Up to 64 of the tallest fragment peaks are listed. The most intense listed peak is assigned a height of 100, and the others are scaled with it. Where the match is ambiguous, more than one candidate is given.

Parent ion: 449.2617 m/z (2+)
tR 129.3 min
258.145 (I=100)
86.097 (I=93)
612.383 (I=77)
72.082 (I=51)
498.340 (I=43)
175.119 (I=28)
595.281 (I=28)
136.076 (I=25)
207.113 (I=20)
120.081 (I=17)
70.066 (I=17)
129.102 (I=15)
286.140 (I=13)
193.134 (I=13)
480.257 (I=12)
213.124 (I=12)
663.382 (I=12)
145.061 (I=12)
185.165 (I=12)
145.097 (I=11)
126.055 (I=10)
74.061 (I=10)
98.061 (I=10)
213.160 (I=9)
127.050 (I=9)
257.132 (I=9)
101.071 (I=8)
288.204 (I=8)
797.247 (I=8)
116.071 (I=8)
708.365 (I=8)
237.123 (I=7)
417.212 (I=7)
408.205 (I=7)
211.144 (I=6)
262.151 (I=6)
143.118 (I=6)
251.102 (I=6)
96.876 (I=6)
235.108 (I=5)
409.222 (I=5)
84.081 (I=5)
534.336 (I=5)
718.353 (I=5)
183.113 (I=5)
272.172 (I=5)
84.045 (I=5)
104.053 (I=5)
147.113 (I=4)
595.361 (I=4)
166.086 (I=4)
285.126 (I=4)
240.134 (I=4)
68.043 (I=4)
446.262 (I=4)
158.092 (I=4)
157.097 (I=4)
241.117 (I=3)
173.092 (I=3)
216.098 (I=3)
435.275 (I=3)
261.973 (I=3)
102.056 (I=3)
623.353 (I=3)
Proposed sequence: (cam)-DINPLLR (confidence 20%) or D(cam)INPLLR (confidence 5%)
Neutral mass: 896.509 Da
Interpreted peaks, assuming the first: y1 +R at 175.12; y2 +L at 288.20; y4 +PL at 498.34; y5 +N at 612.38; b2 +(cam)-DI at 286.14; y1-NH3 at 158.09; y5-NH3 at 595.36; a1 at 145.06; a2 at 258.15; internal PL at 211.14; immonium P at 70.07; immonium L/I at 86.10

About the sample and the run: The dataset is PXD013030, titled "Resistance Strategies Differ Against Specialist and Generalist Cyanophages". Sample conditions: organism: Synechococcus; treatment: cyanophage infection. Digestion protease: trypsin. Instrument: Q Exactive, HCD.